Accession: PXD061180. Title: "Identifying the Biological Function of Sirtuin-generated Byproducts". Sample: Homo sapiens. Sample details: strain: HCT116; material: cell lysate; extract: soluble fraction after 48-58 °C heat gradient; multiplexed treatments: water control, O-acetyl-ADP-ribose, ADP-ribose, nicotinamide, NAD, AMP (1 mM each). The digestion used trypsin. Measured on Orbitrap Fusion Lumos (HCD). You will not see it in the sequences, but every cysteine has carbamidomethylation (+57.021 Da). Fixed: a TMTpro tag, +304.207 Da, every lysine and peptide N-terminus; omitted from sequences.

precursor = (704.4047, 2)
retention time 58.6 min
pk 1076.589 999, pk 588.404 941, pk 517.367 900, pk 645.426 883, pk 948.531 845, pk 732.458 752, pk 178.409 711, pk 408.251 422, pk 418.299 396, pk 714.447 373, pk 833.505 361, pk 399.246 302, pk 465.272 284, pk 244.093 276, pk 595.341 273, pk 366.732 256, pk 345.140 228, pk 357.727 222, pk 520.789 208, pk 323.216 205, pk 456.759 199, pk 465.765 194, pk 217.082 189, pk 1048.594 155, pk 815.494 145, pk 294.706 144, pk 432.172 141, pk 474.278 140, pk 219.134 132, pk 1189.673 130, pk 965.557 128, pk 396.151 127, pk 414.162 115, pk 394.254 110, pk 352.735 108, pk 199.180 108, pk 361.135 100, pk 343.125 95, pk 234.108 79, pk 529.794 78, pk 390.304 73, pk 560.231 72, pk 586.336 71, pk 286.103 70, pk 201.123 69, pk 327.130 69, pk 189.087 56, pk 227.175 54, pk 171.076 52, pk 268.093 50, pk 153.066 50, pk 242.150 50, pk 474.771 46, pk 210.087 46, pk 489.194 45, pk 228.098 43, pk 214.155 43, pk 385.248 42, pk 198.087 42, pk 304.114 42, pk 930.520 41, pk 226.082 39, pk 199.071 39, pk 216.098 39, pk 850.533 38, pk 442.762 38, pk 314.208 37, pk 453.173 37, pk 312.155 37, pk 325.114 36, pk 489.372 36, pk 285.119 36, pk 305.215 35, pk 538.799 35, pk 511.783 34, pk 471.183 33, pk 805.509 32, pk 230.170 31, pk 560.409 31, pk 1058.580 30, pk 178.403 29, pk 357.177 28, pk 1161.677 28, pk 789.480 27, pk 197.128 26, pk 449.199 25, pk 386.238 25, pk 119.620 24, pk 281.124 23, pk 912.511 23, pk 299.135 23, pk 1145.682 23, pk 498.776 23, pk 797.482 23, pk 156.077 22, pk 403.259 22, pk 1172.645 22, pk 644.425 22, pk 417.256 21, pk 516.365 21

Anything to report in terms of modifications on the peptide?
Nope.

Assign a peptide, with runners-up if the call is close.
LVAGSTDQLLS [firm]

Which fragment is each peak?
1076.589 → b8
588.404 → b3
517.367 → b2
645.426 → b4
948.531 → b7
732.458 → b5
418.299 → b1
714.447 → b5-H2O
833.505 → b6
244.093 → int. DQ
345.140 → int. TDQ
217.082 → int. TD
1048.594 → a8
815.494 → b6-H2O
432.172 → int. STDQ
219.134 → y2
1189.673 → b9
199.180 → int. LL-CO
361.135 → int. GSTD
390.304 → a1
286.103 → int. STD-H2O
201.123 → y2-H2O
327.130 → int. TDQ-H2O
189.087 → int. ST
227.175 → int. LL
171.076 → int. ST-H2O
242.150 → int. QL
214.155 → int. QL-CO
198.087 → int. AGS-H2O
304.114 → int. STD
930.520 → b7-H2O
199.071 → int. TD-H2O
216.098 → int. AGS
314.208 → y3-H2O
489.372 → a2
305.215 → cleaved tag
805.509 → a6
560.409 → a3
1058.580 → b8-H2O
357.177 → int. DQL
1161.677 → a9
1172.645 → b9-NH3

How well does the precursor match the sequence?
The calculated value is m/z 704.4044, and the resulting error is +0.5 ppm.

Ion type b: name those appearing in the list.
b1, b2, b3, b4, b5, b6, b7, b8 and b9.

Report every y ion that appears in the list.
y2.